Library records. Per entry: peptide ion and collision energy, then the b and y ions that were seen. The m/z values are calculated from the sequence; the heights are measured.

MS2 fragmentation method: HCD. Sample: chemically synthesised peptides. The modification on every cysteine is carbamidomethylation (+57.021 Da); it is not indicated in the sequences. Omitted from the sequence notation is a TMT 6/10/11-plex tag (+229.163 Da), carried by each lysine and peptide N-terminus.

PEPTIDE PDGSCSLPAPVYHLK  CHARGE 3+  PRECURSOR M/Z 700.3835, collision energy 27
313.71 280 y3++
376.28 340 y1
395.24 300 y4++
442.25 100 b2
444.78 10 y5++
489.36 390 y2
493.31 999 y6++
528.82 20 y7++
577.35 519 y8++
586.30 20 b4
626.42 330 y3
633.89 20 y9++
746.33 30 b5
789.48 140 y4
805.90 100 b13++
829.45 40 y13++
833.37 140 b6
862.44 50 b14++
888.55 40 y5
946.45 290 b7
985.60 150 y6
1056.64 30 y7
1114.54 190 b9
1153.69 90 y8
1310.66 30 b11
1473.72 20 b12

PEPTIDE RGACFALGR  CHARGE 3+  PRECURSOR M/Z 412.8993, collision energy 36
173.12 20 y3++
175.12 589 y1
193.64 130 b1++
208.63 10 y4++
222.15 70 b2++
232.14 370 y2
257.67 60 b3++
282.17 10 y5++
337.68 330 b4++
345.22 649 y3
362.18 20 y6++
386.27 20 b1
411.22 500 b5++
416.26 999 y4
443.29 10 b2
446.74 709 b6++
503.28 140 b7++
514.33 210 b3
531.79 140 b8++
563.33 569 y5
674.36 50 b4
723.36 160 y6
794.40 80 y7
821.43 120 b5
851.42 210 y8
892.47 160 b6

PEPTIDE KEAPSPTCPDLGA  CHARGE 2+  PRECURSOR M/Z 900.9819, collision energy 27
260.16 30 y3
472.24 280 y5
585.35 60 b7++
587.43 30 b1
632.27 70 y6
665.37 380 b8++
713.89 10 b9++
716.47 60 b2
771.41 999 b10++
787.51 120 b3
827.95 549 b11++
830.37 90 y8
856.46 240 b12++
884.56 10 b4
971.59 140 b5
1014.46 40 y10
1085.49 20 y11
1169.69 70 b7
1329.72 120 b8

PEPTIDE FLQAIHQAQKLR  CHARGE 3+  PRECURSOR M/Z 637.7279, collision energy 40
175.12 569 y1
288.20 90 y2
377.24 539 b1
470.28 100 b6++
486.81 80 y6++
490.32 390 b2
534.31 90 b7++
555.34 350 y7++
569.83 100 b8++
618.38 709 b3
633.86 80 b9++
647.40 120 y9++
689.42 999 b4
711.43 140 y10++
767.97 150 y11++
773.52 80 y4
802.50 539 b5
844.56 340 y5
939.56 80 b6
972.62 440 y6
1067.62 60 b7
1109.67 430 y7
1222.76 140 y8
1293.80 140 y9

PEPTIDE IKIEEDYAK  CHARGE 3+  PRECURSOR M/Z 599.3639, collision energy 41
343.25 240 b1
350.76 300 b2++
376.28 380 y1
407.30 100 b3++
447.31 330 y2
471.82 240 b4++
536.34 120 b5++
593.86 999 b6++
610.38 569 y3
675.39 120 b7++
700.51 80 b2
710.91 60 b8++
725.40 190 y4
727.42 180 y8++
813.60 30 b3
854.45 160 y5
942.64 40 b4
983.49 180 y6
1071.68 30 b5
1096.57 130 y7
1186.71 150 b6
1349.77 30 b7
1420.81 10 b8